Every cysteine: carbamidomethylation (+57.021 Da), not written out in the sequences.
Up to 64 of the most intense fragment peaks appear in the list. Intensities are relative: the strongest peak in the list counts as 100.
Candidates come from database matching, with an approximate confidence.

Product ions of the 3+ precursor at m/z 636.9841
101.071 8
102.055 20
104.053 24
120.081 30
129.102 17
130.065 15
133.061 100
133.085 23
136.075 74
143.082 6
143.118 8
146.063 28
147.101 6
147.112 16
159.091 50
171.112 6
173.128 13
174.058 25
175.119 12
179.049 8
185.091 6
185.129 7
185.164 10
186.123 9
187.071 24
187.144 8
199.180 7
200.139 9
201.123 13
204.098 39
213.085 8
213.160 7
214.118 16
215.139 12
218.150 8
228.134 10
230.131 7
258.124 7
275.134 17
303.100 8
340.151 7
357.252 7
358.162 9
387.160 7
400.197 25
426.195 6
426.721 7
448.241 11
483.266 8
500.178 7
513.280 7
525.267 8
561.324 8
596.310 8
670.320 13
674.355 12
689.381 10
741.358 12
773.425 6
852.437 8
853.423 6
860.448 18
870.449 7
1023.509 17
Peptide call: [+42.0106]-MEGTGVVAVYGNGAITEAK
Confidence: high, 99%
Elemental formula: C82H133N21O29S | Monoisotopic mass: 1907.9299 Da | Precursor error: +0.3 ppm | Matched intensity: 33% | Taxon: Arabidopsis thaliana | Measured neutral mass: 1907.930 Da
Peak annotations:
101.071 8 n/a
102.055 20 imm(E)
104.053 24 imm(M)
120.081 30 n/a
129.102 17 y1-H2O+
130.065 15 n/a
133.061 100 n/a
133.085 23 n/a
136.075 74 imm(Y)
143.082 6 n/a
143.118 8 n/a
146.063 28 a1+
147.101 6 n/a
147.112 16 y1+
159.091 50 n/a
171.112 6 n/a
173.128 13 n/a
174.058 25 b1+
175.119 12 n/a
179.049 8 n/a
185.091 6 n/a
185.129 7 n/a
185.164 10 n/a
186.123 9 n/a
187.071 24 n/a
187.144 8 n/a
199.180 7 n/a
200.139 9 y2-H2O+
201.123 13 y2-NH3+
204.098 39 n/a
213.085 8 n/a
213.160 7 n/a
214.118 16 n/a
215.139 12 n/a
218.150 8 y2+
228.134 10 n/a
230.131 7 n/a
258.124 7 n/a
275.134 17 n/a
303.100 8 b2+
340.151 7 n/a
357.252 7 n/a
358.162 9 n/a
387.160 7 n/a
400.197 25 n/a
426.195 6 n/a
426.721 7 n/a
448.241 11 y4+
483.266 8 n/a
500.178 7 b5-H2O+
513.280 7 n/a
525.267 8 n/a
561.324 8 y5+
596.310 8 n/a
670.320 13 n/a
674.355 12 n/a
689.381 10 y7+
741.358 12 n/a
773.425 6 n/a
852.437 8 n/a
853.423 6 n/a
860.448 18 y9+
870.449 7 n/a
1023.509 17 y10+

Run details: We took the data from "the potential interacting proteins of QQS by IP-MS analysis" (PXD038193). Origin (species): Arabidopsis thaliana. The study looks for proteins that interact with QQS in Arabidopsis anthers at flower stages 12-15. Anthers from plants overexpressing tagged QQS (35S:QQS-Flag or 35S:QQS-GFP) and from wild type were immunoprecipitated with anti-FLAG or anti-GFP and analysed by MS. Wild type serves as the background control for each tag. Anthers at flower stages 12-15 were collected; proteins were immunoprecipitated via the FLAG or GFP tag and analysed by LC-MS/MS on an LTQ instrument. Enzyme: trypsin. The measurements used LTQ as the mass spectrometer and HCD for fragmentation.